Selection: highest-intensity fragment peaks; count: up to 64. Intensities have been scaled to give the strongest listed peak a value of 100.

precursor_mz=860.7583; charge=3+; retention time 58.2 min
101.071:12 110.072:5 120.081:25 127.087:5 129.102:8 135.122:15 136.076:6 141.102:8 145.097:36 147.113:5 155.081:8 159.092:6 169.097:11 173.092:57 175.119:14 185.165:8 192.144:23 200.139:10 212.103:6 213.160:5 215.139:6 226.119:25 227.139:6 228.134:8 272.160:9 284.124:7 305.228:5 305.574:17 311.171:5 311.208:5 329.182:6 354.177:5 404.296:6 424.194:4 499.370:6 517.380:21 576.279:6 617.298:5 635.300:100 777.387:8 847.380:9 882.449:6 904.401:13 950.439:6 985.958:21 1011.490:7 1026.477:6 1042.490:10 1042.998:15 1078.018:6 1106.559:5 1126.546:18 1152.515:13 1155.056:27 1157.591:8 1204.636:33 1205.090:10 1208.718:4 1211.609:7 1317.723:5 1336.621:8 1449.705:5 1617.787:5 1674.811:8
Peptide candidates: {"TAVGPALAAYRLEDTFGPDPTMMR": "99%"}
Mods: none | Elemental formula: C113H178N30O35S2 | Calculated mass: 2579.2512 Da | Precursor mass error: +0.7 ppm | Cleavages seen: 12 of 23 | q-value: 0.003 | Observed mass: 2579.253 Da | Order not fixed by the main ion series: T1-A2, A9-D14, T15-F16, P18-D19, P20-M23
Fragment matches: 175.119 (y1); 635.300 (y5); 847.380 (y7); 424.194 (y7++); 904.401 (y8); 1152.515 (y10); 950.439 (y16++); 985.958 (y17++); 1042.490 (y18++); 1078.018 (y19++); 1126.546 (y20++); 1155.056 (y21++); 173.092 (b2); 272.160 (b3); 329.182 (b4); 155.081 (b2-H2O); 311.171 (b4-H2O); 145.097 (a2); 141.102 (int. PA-CO); 169.097 (int. PA); 226.119 (int. GPA); 228.134 (int. AVG); 120.081 (imm. F); 136.076 (imm. Y); 1042.998 (y18++ isotope)

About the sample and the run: The sample was taken from Mus musculus. Sample conditions: treatment: pulsed SILAC heavy lysine diet. Peptides were generated by digestion with trypsin. Spectra were acquired by HCD fragmentation.